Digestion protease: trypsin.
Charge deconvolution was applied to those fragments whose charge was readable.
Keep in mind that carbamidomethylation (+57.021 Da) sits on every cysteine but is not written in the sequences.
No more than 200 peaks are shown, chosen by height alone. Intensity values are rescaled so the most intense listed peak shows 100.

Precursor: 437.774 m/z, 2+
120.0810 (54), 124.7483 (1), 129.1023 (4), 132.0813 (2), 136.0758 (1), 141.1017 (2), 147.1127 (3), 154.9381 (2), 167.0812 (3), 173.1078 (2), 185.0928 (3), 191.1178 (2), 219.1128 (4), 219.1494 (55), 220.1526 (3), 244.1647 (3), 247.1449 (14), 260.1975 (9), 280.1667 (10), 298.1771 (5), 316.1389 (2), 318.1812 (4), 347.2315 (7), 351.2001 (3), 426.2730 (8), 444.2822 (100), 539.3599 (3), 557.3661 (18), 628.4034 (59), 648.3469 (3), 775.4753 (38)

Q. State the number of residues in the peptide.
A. It contains 8 residues.

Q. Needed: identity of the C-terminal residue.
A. K = lysine.

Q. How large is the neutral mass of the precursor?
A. 873.533 Da, the result of (m/z minus 1.00728) times 2.

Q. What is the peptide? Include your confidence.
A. VFALPSLK (99%)

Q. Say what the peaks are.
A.
- 120.0810: imm(F)
- 129.1023: y1-H2O
- 147.1127: y1
- 167.0812: int PS-H2O
- 185.0928: int PS
- 191.1178: int FA-CO
- 219.1128: int FA
- 219.1494: a2
- 220.1526: a2 M+1
- 247.1449: b2
- 260.1975: y2
- 280.1667: int LPS-H2O
- 298.1771: int LPS
- 318.1812: b3
- 347.2315: y3
- 426.2730: y4-H2O
- 444.2822: y4
- 539.3599: y5-H2O
- 557.3661: y5
- 628.4034: y6
- 775.4753: y7

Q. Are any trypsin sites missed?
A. No missed cleavages.

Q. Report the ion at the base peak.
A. The ion y4 gives the peak at m/z 444.2822; it corresponds to the last 4 residues (PSLK), charge 1+.

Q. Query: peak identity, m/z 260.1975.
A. Ion: y2. m/z: 260.1975. Corresponds to the last 2 residues (LK), charge 1+.